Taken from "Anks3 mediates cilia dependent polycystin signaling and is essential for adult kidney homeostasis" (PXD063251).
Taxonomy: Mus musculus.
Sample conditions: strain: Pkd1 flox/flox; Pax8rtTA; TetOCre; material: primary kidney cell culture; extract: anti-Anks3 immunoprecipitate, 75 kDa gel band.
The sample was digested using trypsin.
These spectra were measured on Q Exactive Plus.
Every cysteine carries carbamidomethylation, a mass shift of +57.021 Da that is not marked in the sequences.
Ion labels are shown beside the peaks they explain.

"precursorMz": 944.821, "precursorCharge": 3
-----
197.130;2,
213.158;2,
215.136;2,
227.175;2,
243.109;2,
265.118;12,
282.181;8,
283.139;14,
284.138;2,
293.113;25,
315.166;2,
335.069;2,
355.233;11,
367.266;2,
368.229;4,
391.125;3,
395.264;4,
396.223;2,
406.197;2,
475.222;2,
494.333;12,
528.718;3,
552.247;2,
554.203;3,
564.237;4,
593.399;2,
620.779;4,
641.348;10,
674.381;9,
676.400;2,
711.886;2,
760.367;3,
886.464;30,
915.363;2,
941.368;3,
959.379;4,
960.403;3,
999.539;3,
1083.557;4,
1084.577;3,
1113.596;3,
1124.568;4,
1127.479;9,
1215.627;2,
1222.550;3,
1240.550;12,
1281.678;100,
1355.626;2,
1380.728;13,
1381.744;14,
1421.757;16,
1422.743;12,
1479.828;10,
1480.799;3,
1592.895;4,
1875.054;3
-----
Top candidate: unknown
Precursor neutral mass: 2831.441 Da